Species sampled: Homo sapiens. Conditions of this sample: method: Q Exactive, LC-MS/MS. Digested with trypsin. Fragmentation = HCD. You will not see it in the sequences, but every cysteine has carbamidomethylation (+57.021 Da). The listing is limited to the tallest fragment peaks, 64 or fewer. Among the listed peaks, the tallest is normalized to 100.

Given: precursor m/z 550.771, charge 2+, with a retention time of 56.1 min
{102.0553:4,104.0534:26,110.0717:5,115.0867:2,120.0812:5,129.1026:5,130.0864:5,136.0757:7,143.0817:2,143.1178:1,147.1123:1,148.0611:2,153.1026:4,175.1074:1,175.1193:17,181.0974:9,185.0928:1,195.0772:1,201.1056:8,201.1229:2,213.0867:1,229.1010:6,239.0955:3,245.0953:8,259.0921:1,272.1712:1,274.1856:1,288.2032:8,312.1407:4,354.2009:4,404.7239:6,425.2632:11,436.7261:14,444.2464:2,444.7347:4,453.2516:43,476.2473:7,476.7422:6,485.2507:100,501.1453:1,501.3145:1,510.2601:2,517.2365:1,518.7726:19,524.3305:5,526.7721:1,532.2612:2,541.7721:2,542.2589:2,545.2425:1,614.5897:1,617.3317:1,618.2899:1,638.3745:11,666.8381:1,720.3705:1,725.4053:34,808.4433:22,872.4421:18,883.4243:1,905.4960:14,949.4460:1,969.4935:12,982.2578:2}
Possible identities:
* MPM[Oxidation]SNVHLR (prob. 0.99)
Mods: oxidation on M3 | Calculated monoisotopic mass: 1099.5267 Da | Intensity explained: 83% | Protein: Aldehyde oxidase (AOX1, Q06278) | Protein's organism: Homo sapiens | Measured neutral mass: 1099.527 Da
Ions assigned: 175.1193 y1 +R, 288.2032 y2 +L, 425.2632 y3 +H, 524.3305 y4 +V, 638.3745 y5 +N, 725.4053 y6 +S, 872.4421 y7 +M[Oxidation], 436.7261 y7++, 969.4935 y8 +P, 485.2507 y8++, 229.1010 b2 +MP, 354.2009 y6-H2O++, 808.4433 y7-CH4SO, 404.7239 y7-CH4SO++, 905.4960 y8-CH4SO, 453.2516 y8-CH4SO++, 476.2473 y8-H2O++, 476.7422 y8-NH3++, 312.1407 b3-CH4SO, 201.1056 a2, 518.7726 precursor-CH4SO++, 542.2589 precursor-NH3++, 245.0953 PM[Oxidation] internal, 545.2425 PM[Oxidation]SNV internal, 104.0534 imm. M, 110.0717 imm. H